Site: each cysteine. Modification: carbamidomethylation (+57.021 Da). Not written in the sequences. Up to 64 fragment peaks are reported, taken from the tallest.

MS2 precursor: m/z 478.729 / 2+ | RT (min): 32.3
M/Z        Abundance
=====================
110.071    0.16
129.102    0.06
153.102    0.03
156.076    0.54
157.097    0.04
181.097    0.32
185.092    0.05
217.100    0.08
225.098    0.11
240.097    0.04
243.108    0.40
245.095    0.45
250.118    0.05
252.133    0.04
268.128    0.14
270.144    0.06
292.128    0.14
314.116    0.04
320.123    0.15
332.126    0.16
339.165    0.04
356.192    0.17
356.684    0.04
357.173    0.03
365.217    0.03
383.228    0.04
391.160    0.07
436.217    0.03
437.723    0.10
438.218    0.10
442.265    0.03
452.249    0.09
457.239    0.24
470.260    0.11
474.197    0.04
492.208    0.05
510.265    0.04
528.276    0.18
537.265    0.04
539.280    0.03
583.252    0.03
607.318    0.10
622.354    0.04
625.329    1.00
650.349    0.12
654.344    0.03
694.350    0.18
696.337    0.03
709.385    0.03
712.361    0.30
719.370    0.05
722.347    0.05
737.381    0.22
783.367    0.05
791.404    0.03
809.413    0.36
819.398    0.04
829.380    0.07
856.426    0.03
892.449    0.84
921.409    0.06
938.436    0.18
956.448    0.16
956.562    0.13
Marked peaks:
* 110.071 = Imm-H
* 156.076 = y1
* 157.097 = int PS-CO
* 181.097 = b2-CH4SO
* 185.092 = int PS
* 217.100 = a2
* 225.098 = y2-H2O
* 243.108 = y2
* 245.095 = b2
* 252.133 = int PAT-H2O
* 268.128 = b3-CH4SO
* 270.144 = int PAT
* 314.116 = b3-H2O
* 332.126 = b3
* 356.192 = y3
* 356.684 = y7++
* 383.228 = int PATL
* 436.217 = b5-CH4SO
* 457.239 = y4
* 470.260 = int PATLS
* 510.265 = y5-H2O
* 528.276 = y5
* 537.265 = b6-CH4SO
* 583.252 = b6-H2O
* 607.318 = y6-H2O
* 625.329 = y6
* 650.349 = b7-CH4SO
* 694.350 = y7-H2O
* 696.337 = b7-H2O
* 712.361 = y7
* 737.381 = b8-CH4SO
* 783.367 = b8-H2O
* 791.404 = y8-H2O
* 809.413 = y8
* 956.448 = parent
Suggested sequence: M(+15.99)PSPATLSH - 99%
Modifications: oxidation on M1 | Monoisotopic mass: 955.4433 Da | Matched intensity: 70% | Cleavages seen: 8 of 8 | Protein: Nuclear factor erythroid 2-related factor 2 (NFE2L2, Q16236) | Observed mass: 955.443 Da | Order not shown by the fragments: none

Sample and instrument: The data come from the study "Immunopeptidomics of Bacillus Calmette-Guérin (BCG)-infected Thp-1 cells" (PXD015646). Sample details: organism: Homo sapiens infected with Mycobacterium bovis BCG; strain: THP-1; material: macrophage-like cells (PMA-differentiated); treatment: infection with BCG-GFP; extract: HLA class I-bound peptides (W6/32 immunoprecipitation); fraction: pooled even HPLC fractions. The workflow contained no protease digestion step. Instrument = Orbitrap Fusion Lumos.